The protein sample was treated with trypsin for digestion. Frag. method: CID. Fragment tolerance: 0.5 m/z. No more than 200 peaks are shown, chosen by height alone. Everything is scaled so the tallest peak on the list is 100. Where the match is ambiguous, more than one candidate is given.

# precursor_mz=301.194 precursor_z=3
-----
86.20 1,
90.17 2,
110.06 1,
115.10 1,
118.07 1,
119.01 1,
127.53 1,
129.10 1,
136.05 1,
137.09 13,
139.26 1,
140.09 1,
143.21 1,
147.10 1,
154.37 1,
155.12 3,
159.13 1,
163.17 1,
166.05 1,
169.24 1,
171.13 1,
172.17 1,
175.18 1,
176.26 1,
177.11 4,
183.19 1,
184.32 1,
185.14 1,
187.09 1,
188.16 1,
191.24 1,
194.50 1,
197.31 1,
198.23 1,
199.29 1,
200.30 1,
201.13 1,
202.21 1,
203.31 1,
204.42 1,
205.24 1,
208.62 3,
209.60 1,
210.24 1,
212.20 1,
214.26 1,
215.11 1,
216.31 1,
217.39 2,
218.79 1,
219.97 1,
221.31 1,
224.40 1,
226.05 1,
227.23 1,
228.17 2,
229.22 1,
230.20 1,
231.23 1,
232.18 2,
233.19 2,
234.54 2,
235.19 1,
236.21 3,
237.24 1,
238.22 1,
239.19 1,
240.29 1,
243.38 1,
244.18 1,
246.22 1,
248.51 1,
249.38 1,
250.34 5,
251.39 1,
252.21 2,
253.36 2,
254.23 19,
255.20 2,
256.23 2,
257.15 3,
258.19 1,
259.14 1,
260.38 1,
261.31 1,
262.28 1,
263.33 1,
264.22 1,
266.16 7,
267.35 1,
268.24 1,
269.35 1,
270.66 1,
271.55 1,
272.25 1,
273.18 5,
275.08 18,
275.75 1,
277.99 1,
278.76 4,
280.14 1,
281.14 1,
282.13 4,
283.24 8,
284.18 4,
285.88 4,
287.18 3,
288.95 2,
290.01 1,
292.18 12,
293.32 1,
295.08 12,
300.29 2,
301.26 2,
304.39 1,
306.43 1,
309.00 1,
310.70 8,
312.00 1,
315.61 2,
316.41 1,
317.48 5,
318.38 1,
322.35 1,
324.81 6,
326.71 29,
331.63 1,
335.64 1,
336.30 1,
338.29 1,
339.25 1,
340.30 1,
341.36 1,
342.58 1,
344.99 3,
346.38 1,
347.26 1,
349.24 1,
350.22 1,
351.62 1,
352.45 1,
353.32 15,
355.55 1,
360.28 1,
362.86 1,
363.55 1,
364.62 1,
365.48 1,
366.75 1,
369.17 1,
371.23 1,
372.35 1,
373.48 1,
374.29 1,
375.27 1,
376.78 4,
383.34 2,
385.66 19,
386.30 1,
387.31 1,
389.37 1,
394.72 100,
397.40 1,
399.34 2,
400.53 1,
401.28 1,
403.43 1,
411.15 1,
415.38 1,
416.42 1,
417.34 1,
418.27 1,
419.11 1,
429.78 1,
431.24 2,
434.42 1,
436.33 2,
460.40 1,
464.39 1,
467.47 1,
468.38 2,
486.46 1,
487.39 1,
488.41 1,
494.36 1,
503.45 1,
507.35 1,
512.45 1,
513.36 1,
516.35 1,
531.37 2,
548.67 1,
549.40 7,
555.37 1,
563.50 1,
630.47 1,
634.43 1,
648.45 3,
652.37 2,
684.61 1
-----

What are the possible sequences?
IK[Label:13C(6)15N(2)]PSDVVK[Label:13C(6)15N(2)] (very strong)

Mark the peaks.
{"137.09": "y1-H2O", "155.12": "y1", "232.18": "b2-H2O", "233.19": "b2-NH3", "236.21": "y2-H2O", "250.34": "b2", "254.23": "y2", "275.08": "b5^2+", "324.81": "b6^2+", "326.71": "y6^2+", "353.32": "y3", "394.72": "y7^2+", "468.38": "y4", "549.40": "b5", "648.45": "b6"}

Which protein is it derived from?
Glutamyl-tRNA(Gln) amidotransferase subunit A (gatA, A6QIC8), residues 20 to 27.

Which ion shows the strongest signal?
m/z 394.72 is due to y7^2+, that is, the last 7 residues (KPSDVVK), charge 2+.

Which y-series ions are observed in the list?
y1, y2, y3, y4, y6 and y7.

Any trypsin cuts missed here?
No missed sites.